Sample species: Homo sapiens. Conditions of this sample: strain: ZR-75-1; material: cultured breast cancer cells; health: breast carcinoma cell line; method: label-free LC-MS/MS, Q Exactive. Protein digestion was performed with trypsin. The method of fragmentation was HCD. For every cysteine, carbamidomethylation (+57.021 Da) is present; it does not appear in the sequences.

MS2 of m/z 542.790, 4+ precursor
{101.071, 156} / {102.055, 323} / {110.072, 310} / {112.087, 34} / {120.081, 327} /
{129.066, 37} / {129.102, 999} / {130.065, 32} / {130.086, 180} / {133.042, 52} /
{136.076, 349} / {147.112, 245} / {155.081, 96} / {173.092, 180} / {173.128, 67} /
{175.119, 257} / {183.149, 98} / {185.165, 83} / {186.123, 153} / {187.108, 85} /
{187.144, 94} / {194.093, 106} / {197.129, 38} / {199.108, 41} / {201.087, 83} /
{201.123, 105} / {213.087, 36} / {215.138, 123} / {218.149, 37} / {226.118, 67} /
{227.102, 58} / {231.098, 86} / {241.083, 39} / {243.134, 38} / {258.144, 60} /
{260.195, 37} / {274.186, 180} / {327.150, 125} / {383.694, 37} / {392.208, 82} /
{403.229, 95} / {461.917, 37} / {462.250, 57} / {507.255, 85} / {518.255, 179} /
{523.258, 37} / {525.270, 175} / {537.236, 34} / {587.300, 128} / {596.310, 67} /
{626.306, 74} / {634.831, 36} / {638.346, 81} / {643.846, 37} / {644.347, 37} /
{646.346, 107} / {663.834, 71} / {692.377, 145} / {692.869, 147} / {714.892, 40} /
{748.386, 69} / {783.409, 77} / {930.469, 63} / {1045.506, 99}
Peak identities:
175.119: y1
274.186: y2
403.229: y3
518.255: y4
646.346: y5
783.409: y6
392.208: y6^2
930.469: y7
1045.506: y8
523.258: y8^2
587.300: y9^2
643.846: y10^2
692.377: y11^2
461.917: y11^3
383.694: y6-17^2
634.831: y10-18^2
748.386: y12-17^2
241.083: b2-18
525.270: b5-18
638.346: b6-18
102.055: a1
231.098: a2
110.072: imm H
112.087: imm R-17
120.081: imm F
462.250: y11^3 M+1
644.347: y10^2 M+1
Match: EEGKVIEPLKDFHKDEVR
ID confidence: 0.99
Close rivals: none close
Mods: none
Calculated monoisotopic mass: 2167.1273 Da
Share of listed intensity explained: 42%
Backbone bonds with an ion: 11 of 17
From protein: GMP synthase [glutamine-hydrolyzing] (GMPS, P49915)
Position in protein: 403-420
Measured neutral mass: 2167.131 Da
Stretches of unproven order: E1-E7